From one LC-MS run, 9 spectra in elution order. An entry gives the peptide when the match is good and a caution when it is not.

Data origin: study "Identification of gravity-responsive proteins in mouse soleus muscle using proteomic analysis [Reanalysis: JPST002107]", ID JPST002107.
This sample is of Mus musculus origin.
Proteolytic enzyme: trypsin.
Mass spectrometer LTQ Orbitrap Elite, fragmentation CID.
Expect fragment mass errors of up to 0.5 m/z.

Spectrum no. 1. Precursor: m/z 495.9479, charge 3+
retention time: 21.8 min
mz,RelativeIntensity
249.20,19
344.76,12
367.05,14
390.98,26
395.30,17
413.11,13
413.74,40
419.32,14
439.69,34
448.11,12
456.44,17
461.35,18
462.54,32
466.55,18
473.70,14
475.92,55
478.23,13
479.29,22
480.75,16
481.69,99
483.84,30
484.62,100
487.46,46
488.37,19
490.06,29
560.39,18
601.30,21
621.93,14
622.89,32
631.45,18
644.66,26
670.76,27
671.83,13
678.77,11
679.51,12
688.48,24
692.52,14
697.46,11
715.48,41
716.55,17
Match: TPIKDAATGAVK(+57.02)EK, probability 0.55; alternatively TPIKDAATGAVKE(+57.02)K, probability 0.15
The peaks do not settle the modification site.
Annotation for the leading candidate: 461.35: y3+, 560.39: y4+, 631.45: y5+, 688.48: y6+, 395.30: y7++, 466.55: y9++, 644.66: y12++, 462.54: y13+++, 697.46: b7+, 670.76: b13++, 490.06: prec-H2O+++

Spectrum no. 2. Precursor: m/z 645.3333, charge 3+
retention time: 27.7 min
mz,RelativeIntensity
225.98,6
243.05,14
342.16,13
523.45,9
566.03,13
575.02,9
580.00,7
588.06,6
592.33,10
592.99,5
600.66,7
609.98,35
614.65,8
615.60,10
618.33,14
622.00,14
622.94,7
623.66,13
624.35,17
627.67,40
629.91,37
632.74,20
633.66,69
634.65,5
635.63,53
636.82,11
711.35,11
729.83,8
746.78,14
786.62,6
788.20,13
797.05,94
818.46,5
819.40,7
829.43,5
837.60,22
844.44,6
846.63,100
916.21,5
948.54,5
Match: NQVTATK(+57.02)ADGSTQVIDTK, probability 0.50; alternatively NQVTATKAD(+57.02)GSTQVIDTK, probability 0.15
The peaks do not settle the modification site.
Annotation for the leading candidate: 948.54: y9+, 711.35: y13++, 746.78: y14++, 797.05: y15++, 846.63: y16++, 243.05: b2+, 342.16: b3+, 566.03: b11++, 729.83: b14++, 786.62: b15++, 523.45: y10-H2O++, 837.60: y16-H2O++, 225.98: b2-NH3+

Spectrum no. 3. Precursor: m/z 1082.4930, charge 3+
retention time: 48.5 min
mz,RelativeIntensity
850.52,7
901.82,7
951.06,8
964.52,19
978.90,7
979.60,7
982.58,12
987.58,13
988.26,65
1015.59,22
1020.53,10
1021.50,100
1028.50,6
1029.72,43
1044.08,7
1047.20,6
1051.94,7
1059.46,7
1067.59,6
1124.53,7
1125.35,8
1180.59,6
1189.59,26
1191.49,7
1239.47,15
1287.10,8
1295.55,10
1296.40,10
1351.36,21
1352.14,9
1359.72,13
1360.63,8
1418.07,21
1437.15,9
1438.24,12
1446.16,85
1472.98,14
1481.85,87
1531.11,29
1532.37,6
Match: AIVAGDQNVEYKGTVWHK(+58.01)DC(+57.02)FTC(+57.02)SNC(+57.02)K, probability 0.20; alternatively AIVAGDQNVEYK(+58.01)GTVWHKDC(+57.02)FTC(+57.02)SNC(+57.02)K, probability 0.15
The peaks do not settle the modification site.
Annotation for the leading candidate: 1191.49: y9+, 951.06: y14++, 1125.35: y17++, 1189.59: y18++, 1296.40: y20++, 1418.07: y22++, 1446.16: y23++, 964.52: y23+++, 1481.85: y24++, 988.26: y24+++, 1531.11: y25++, 1021.50: y25+++, 1059.46: y8-NH3+, 1180.59: y18-H2O++, 1287.10: y20-H2O++, 1437.15: y23-H2O++, 850.52: b9-H2O+, 1239.47: b21++ or y19++

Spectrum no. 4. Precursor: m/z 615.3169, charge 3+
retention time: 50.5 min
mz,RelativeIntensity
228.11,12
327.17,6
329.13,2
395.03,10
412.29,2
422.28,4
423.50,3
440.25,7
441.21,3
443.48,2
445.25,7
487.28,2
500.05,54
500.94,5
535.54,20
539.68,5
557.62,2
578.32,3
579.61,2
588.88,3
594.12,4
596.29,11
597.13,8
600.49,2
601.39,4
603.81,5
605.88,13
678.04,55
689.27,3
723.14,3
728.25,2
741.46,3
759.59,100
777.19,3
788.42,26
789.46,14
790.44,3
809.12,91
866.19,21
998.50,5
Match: none found

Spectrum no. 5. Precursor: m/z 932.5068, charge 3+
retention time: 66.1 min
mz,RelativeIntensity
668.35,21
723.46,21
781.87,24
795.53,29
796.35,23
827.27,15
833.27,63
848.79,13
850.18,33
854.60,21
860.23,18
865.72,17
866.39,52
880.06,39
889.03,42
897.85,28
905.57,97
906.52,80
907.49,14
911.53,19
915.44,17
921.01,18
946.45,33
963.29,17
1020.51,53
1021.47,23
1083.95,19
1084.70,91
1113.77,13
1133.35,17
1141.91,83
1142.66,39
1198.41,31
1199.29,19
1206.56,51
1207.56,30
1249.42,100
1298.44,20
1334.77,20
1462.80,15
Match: SLVTLDGGKLIHVQKWN(+0.98)GQETTLTR, probability 0.98
Annotation: 905.57: y8+, 1020.51: y9+, 1206.56: y10+, 1334.77: y11+, 1462.80: y12+, 781.87: y13++, 850.18: y14++, 963.29: y16++, 1083.95: y19++, 1141.91: y20++, 1198.41: y21++, 833.27: y22+++, 1298.44: y23++, 795.53: b15++, 946.45: b17++, 854.60: b9-NH3+, 1021.47: y9+ isotope, 1207.56: y10+ isotope

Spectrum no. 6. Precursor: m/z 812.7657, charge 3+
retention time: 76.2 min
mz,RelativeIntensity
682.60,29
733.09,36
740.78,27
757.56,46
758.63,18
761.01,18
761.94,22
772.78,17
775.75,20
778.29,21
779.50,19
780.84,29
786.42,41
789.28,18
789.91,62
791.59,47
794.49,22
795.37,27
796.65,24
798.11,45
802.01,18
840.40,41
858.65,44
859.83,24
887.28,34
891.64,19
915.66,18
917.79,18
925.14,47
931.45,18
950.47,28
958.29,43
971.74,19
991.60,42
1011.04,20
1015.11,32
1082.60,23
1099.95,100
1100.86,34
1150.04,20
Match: SKEAWDAGK(+58.01)FASEITPITISVK, probability 0.35
Annotation: 757.56: y7+, 858.65: y8+, 971.74: y9+, 796.65: y14++, 1011.04: y18++, 789.91: b14++, 840.40: b15++, 758.63: y7+ isotope, 859.83: y8+ isotope

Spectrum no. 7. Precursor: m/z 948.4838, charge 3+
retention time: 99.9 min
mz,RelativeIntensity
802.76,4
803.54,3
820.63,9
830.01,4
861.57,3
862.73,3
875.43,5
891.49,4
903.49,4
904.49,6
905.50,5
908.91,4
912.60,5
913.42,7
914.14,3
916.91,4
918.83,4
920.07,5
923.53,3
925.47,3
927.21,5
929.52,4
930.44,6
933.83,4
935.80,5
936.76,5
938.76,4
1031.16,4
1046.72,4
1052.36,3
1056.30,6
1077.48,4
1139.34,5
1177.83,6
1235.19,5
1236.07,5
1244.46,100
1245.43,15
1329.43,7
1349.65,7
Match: NAGLPLSTTSNEAC(+57.02)KLFDATLTQYVK isolated at M+1, probability 0.55
Annotation: 923.53: y8+, 1244.46: y22++, 820.63: b16-H2O++ or y14-H2O++

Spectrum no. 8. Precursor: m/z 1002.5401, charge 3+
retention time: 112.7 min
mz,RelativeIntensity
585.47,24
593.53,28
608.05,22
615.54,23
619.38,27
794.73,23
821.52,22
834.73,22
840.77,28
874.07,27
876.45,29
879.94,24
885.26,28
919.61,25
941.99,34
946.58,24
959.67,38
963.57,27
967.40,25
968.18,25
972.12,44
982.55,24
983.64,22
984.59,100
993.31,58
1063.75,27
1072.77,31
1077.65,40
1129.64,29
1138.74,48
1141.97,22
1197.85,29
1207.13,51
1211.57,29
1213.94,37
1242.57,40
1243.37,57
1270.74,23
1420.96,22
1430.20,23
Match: no peptide assigned

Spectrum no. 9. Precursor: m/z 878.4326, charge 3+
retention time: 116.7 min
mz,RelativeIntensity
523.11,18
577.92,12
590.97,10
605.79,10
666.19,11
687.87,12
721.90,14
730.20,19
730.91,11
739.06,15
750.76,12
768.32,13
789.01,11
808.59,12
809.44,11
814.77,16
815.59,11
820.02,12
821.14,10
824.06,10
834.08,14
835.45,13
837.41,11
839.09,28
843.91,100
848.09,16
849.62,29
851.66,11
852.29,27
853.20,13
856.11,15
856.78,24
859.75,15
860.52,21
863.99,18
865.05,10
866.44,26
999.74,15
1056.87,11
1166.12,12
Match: K(+58.01)VNAEGTVDTVFSEVC(+57.02)TYLDSLK, probability 0.30
Annotation: 768.32: b14++, 577.92: b11-H2O++